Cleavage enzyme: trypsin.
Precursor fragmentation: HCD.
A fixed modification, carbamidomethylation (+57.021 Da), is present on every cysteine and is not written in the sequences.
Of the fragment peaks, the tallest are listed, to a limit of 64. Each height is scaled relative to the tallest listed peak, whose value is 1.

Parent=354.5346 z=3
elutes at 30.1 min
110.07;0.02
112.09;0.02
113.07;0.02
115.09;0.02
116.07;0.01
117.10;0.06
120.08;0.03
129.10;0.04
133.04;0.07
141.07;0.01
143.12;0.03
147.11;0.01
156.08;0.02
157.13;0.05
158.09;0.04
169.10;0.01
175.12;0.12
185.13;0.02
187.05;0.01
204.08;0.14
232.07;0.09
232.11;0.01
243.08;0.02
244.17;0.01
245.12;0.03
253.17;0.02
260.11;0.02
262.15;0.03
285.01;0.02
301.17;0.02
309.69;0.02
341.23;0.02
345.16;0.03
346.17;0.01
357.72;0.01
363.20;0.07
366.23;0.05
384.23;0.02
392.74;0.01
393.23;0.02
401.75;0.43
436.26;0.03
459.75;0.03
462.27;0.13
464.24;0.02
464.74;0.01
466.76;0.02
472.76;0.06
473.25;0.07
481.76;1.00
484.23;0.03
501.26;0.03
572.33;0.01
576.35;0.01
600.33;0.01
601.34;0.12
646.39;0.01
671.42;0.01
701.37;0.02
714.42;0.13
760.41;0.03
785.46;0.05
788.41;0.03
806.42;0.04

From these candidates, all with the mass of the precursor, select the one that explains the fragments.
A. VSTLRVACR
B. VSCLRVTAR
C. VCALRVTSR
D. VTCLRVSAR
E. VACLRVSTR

The answer is C.

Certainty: almost certain, 99%
What each peak is: 175.12 y(1); 262.15 y(2); 363.20 y(3); 462.27 y(4); 309.69 y(5)^2; 366.23 y(6)^2; 401.75 y(7)^2; 481.76 y(8)^2; 260.11 b(2); 600.33 b(5); 158.09 y(1)-NH3; 245.12 y(2)-NH3; 346.17 y(3)-NH3; 601.34 y(5)-NH3; 301.17 y(5)-NH3^2; 714.42 y(6)-NH3; 357.72 y(6)-NH3^2; 785.46 y(7)-NH3; 392.74 y(7)-H2O^2; 393.23 y(7)-NH3^2; 472.76 y(8)-H2O^2; 473.25 y(8)-NH3^2; 232.11 a(2); 572.33 a(5); 157.13 AL-CO internal; 185.13 AL internal; 204.08 CA-CO internal; 232.07 CA internal; 341.23 ALR internal; 345.16 CAL internal; 501.26 CALR internal; 112.09 imm R-NH3; 133.04 imm C(cam)